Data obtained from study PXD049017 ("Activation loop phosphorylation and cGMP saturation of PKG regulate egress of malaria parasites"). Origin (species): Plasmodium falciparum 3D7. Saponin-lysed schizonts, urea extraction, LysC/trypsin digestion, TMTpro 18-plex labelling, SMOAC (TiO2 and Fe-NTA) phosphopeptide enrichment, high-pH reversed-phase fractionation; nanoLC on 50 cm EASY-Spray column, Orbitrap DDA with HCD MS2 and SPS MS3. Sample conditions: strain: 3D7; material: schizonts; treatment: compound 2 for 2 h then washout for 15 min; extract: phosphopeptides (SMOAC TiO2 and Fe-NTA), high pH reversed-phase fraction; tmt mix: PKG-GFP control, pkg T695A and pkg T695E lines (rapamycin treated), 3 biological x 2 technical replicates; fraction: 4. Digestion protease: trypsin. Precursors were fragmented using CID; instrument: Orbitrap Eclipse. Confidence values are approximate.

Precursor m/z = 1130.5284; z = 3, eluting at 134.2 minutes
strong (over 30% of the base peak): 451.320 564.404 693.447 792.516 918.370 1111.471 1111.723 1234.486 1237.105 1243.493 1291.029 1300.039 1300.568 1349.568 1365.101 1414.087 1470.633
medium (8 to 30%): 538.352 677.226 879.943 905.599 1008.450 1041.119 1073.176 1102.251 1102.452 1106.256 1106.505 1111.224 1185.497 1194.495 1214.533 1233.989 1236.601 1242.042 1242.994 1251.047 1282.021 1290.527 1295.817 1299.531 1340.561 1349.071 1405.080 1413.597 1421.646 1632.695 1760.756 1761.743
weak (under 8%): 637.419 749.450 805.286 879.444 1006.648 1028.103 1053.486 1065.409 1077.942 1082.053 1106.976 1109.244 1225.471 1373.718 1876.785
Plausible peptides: {"(+42.01)-MDMQEQIS(+79.97)DK(+304.21)GADDYDDTLVELK(+304.21)": 0.55, "(+42.01)-MDMQEQISDK(+304.21)GADDY(+79.97)DDTLVELK(+304.21)": 0.45}
Too few site-determining ions to place the modification firmly.
From protein: Pre-mRNA-splicing factor CWF7, putative (PF3D7_0614400, C6KSY5)
Location: 1-23
Protein's organism: Plasmodium falciparum
Precursor neutral mass: 3388.563 Da
Peak assignments for the leading candidate: y3 (693.45); y1 (451.32); b19-17^2 (1291.03); y4 (792.52); y2 (564.40); y16^2 isotope (1237.11); b7 (918.37); b18-17^2 (1234.49); b19-18^2 (1290.53); b10 (1632.70); b20-17^2 (1340.56); y5 (905.60); y16^2 (1236.60); b18^2 (1242.99); b20^2 (1349.07); b21-17^2 (1405.08); b18-18^2 (1233.99); y13^2 isotope (879.94); b5 (677.23); b19^2 (1299.53); b12 (1760.76); b21^2 (1413.60); y6 (1006.65); y13^2 (879.44); b6 (805.29)